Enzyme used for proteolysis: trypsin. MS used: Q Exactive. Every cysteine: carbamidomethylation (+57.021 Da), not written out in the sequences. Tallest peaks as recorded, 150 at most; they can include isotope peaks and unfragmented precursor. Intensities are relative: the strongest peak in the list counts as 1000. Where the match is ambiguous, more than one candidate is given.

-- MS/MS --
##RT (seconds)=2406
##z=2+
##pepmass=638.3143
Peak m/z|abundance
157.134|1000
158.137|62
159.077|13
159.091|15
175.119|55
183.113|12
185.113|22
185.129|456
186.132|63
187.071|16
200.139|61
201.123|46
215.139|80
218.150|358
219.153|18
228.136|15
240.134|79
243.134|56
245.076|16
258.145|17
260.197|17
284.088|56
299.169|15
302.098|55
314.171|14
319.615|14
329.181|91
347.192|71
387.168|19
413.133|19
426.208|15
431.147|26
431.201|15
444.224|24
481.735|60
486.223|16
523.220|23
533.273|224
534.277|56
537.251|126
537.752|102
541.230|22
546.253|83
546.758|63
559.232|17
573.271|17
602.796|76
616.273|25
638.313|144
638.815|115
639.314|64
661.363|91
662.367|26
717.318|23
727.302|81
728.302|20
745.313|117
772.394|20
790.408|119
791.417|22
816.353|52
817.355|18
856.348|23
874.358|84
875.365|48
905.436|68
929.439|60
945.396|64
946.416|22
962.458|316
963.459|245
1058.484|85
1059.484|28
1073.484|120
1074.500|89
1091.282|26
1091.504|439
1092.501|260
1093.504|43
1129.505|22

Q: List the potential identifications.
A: ALEGDEKWEAK (firm, 99%)

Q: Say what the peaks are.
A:
a2 157.134
a2 isotope 158.137
int(EG-28) 159.077
immonium W 159.091
b2 185.129
b2 isotope 186.132
int(EG) 187.071
y2-18 200.139
y2-17 201.123
int(LE-28) 215.139
y2 218.150
y2 isotope 219.153
int(EK-18) 240.134
int(LE) 243.134
int(DE) 245.076
int(EK) 258.145
int(EGD-18) 284.088
int(EGD) 302.098
b3 314.171
y3-18 329.181
y3 347.192
int(WEA) 387.168
int(EKW) 444.224
y8(2+) 481.735
b5 486.223
y4 533.273
y4 isotope 534.277
y9-18(2+) 537.251
y9-18(2+) isotope 537.752
y9(2+) 546.253
y9(2+) isotope 546.758
int(EKWE) 573.271
y10(2+) 602.796
p(2+) 638.313
p(2+) isotope 638.815
p(2+) 2nd isotope 639.314
y5 661.363
y5 isotope 662.367
y6-18 772.394
y6 790.408
y6 isotope 791.417
y7 905.436
b8 929.439
y8 962.458
y8 isotope 963.459
b9 1058.484
b9 isotope 1059.484
y9-18 1073.484
y9 1091.504
y9 isotope 1092.501
y9 2nd isotope 1093.504
b10 1129.505

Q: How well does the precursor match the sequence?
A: The calculated m/z equals 638.3144; accordingly, the error equals -0.2 ppm.

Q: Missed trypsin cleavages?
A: The missed-cleavage count is 1, with no cut after K7.